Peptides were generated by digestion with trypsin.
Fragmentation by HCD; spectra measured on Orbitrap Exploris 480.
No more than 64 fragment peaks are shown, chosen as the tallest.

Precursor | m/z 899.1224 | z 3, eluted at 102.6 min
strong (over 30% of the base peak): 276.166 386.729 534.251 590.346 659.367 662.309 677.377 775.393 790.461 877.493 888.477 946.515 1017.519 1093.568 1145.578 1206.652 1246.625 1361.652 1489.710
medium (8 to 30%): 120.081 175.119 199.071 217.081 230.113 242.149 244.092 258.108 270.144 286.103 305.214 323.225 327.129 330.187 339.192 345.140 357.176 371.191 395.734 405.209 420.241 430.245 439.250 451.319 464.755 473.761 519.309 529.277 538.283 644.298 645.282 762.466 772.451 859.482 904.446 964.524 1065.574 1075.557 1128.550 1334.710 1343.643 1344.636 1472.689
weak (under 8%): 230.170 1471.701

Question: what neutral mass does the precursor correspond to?
2694.345 Da, the result of (m/z minus 1.00728) times 3.

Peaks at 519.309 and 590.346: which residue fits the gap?
Difference 71.037, in line with alanine (A) (residue mass 71.037).

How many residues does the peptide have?
The peptide is 21 residues long.

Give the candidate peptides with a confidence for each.
(tmtpro)-DVASLSSQ(deam)LQDTQELLQEETR
Confidence: near certain
Alternatives: n/a

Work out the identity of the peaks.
{"175.12": "y1", "276.17": "y2", "405.21": "y3", "534.25": "y4", "662.31": "y5", "775.39": "y6", "888.48": "y7", "1017.52": "y8", "1145.58": "y9", "1246.63": "y10", "1361.65": "y11", "1489.71": "y12", "420.24": "b1", "519.31": "b2", "590.35": "b3", "677.38": "b4", "790.46": "b5", "877.49": "b6", "964.52": "b7", "1093.57": "b8", "1206.65": "b9", "1334.71": "b10", "644.30": "y5-H2O", "645.28": "y5-NH3", "1128.55": "y9-NH3", "1343.64": "y11-H2O", "1344.64": "y11-NH3", "1471.70": "y12-H2O", "1472.69": "y12-NH3", "659.37": "b4-H2O", "772.45": "b5-H2O", "859.48": "b6-H2O", "946.52": "b7-H2O", "1075.56": "b8-H2O", "762.47": "a5", "1065.57": "a8", "199.07": "int. SQ(deam)-H2O", "217.08": "int. SQ(deam)", "230.11": "int. TQ", "242.15": "int. LQ", "244.09": "int. QD", "258.11": "int. QE", "327.13": "int. QDT-H2O", "345.14": "int. QDT", "357.18": "int. LQD", "371.19": "int. Q(deam)LQ", "305.21": "whole tag"}

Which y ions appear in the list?
y1, y2, y3, y4, y5, y6, y7, y8, y9, y10, y11 and y12.

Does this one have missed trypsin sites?
No.

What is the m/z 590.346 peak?
At m/z 590.346 the ion is b3, which denotes the first 3 residues (DVA), charge 1+.

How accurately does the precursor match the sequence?
The calculated value is m/z 899.1246, and the resulting error is -2.5 ppm.